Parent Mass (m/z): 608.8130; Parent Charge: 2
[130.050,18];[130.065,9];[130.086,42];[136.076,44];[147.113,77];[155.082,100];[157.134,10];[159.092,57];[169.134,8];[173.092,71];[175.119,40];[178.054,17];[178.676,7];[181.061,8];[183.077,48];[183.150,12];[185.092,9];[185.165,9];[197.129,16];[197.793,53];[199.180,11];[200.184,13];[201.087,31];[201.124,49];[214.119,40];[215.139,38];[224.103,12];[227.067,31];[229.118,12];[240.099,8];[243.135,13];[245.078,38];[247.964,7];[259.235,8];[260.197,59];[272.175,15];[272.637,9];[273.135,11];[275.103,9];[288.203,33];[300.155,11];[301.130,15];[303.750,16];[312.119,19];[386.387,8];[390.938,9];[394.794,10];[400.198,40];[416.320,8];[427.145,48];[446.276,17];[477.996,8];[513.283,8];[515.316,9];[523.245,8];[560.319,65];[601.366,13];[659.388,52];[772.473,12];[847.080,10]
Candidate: EAEDIVNWLK 99%
Calculated monoisotopic mass: 1215.6136 Da
Matched intensity: 57%
Bonds covered: 7 of 9
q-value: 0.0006
Protein match: Protein disulfide-isomerase (P4HB, A0A9L0RNA6)
Residues: 155-164
Species: Equus caballus
Precursor neutral mass: 1215.611 Da
Interpreted peaks: 130.09: y1-NH3; 147.11: y1; 159.09: immonium W; 173.09: a2; 183.08: b2-H2O; 201.09: b2; 201.12: internal DI-CO; 214.12: internal VN; 227.07: internal ED-H2O; 229.12: internal DI; 245.08: internal ED; 260.20: y2; 273.14: internal NW-CO; 301.13: internal NW; 312.12: b3-H2O; 400.20: internal VNW; 427.15: b4-H2O; 446.28: y3; 513.28: internal IVNW; 560.32: y4; 659.39: y5; 772.47: y6

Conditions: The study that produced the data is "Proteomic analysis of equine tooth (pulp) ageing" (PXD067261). Species of origin: Equus caballus. Digestion was done with trypsin. The data come from Q Exactive HF.